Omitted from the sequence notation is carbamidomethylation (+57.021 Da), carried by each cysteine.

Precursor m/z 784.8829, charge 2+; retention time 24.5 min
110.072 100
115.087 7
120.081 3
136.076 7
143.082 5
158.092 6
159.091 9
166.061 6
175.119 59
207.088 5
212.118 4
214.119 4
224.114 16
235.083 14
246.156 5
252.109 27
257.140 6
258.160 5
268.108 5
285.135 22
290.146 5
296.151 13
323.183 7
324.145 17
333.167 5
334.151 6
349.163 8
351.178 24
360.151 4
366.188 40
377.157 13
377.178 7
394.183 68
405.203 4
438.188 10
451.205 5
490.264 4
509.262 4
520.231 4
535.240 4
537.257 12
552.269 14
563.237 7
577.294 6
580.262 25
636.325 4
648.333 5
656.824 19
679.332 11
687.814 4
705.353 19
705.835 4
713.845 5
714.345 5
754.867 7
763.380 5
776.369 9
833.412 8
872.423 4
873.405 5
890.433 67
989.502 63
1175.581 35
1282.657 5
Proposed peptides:
1. [+43.0058]-VNHWVGQGASLSDR (very likely)
Mods: carbamylation on the N-terminus
Formula: C66H101N23O22
Calculated monoisotopic mass: 1567.7492 Da
Error: +1.3 ppm
Matched intensity: 80%
Protein: Small ribosomal subunit protein bS16 (rpsP, A0A191W1J5)
Taxon: Vibrio anguillarum
Observed mass: 1567.751 Da
Annotated peaks: y1 +R at 175.119 | y2 +D at 290.146 | y3 +S at 377.178 | y4 +L at 490.264 | y5 +S at 577.294 | y6 +A at 648.333 | y7 +G at 705.353 | y8 +Q at 833.412 | y9 +G at 890.433 | y10 +V at 989.502 | y11 +W at 1175.581 | y12++ +H at 656.824 | y13++ +N at 713.845 | b1 +[+43.0058]-V at 143.082 | b3 +NH at 394.183 | b4 +W at 580.262 | b5 +V at 679.332 | y1-NH3 at 158.092 | y3-NH3 at 360.151 | y9-H2O at 872.423 | y9-NH3 at 873.405 | b3-NH3 at 377.157 | b4-NH3 at 563.237 | a1 at 115.087 | a3 at 366.188 | a4 at 552.269 | p-NH3++ at 776.369 | int(NH-CO) at 224.114 | int(NH) at 252.109 | int(HW-CO) at 296.151 | int(HW) at 324.145 | int(NHW) at 438.188 | int(NHWV) at 537.257 | Imm-H at 110.072 | Imm-W at 159.091 | y13++ 13C at 714.345

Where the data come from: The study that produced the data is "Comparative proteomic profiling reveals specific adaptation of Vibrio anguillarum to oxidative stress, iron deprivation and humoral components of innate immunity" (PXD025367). This one is from Vibrio anguillarum. The proteins were cleaved with trypsin. Instrument: Q Exactive, HCD.